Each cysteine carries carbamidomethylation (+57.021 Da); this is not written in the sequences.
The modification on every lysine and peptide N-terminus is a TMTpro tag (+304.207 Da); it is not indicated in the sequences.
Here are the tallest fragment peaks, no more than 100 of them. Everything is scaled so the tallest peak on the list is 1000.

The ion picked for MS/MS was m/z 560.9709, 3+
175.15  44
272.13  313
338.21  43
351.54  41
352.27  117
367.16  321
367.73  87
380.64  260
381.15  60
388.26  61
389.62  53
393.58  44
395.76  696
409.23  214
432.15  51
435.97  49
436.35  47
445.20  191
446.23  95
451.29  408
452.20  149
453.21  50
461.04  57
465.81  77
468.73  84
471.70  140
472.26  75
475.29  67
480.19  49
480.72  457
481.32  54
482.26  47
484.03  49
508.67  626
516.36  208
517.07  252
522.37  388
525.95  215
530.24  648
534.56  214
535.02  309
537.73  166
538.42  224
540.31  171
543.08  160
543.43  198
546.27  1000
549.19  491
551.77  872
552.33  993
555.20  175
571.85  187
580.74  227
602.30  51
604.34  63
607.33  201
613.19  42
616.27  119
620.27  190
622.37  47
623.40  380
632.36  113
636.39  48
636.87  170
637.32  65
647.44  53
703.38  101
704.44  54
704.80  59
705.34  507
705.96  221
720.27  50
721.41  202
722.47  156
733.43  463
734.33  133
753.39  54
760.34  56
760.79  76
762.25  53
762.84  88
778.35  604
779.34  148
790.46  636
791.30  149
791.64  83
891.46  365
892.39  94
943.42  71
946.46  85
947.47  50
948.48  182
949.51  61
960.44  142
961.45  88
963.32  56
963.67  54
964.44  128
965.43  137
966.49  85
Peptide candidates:
  DEATGIGPNIHPR, confident
PTMs: only the fixed ones
Elemental formula: C66[13C]7H118N20[15N]2O23
Calculated mass: 1679.8916 Da
Error: -0.4 ppm
Share of listed intensity explained: 39%
Cleavages seen: 11 of 12
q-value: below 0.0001
From protein: 5-carboxymethyl-2-hydroxymuconate semialdehyde dehydrogenase (KY5_2590c, A0A291Q7U1)
Location: 336-348
Precursor neutral mass: 1679.891 Da
Order not fixed by the main ion series: D1-E2
Matched peaks:
175.15: y1
272.13: y2
367.16: y6++
395.76: y7++
409.23: y3
480.72: y9++
522.37: y4
549.19: b2
555.20: parent-H2O+++
602.30: b3-H2O
620.27: b3
636.39: y5
636.87: b10++
703.38: b4-H2O
704.44: b4-H2O isotope
705.34: b11++
721.41: b4
733.43: y6
734.33: y6 isotope
760.34: b5-H2O
778.35: b5
779.34: b5 isotope
790.46: y7
791.30: y7 isotope
891.46: b6
892.39: b6 isotope
948.48: b7
949.51: b7 isotope
960.44: y9
961.45: y9 isotope

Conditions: The sample was obtained from Streptomyces formicae. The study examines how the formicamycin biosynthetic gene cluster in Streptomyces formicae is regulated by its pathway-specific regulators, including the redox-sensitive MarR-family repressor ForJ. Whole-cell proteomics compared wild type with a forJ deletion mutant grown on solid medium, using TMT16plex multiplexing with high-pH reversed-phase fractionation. The sample: material: whole-cell biomass; medium: SFM agar; time: 5 days growth. The proteins were cleaved with trypsin. Recorded with CID fragmentation (instrument: Orbitrap Eclipse). Fragment m/z values are accurate only to about 0.5.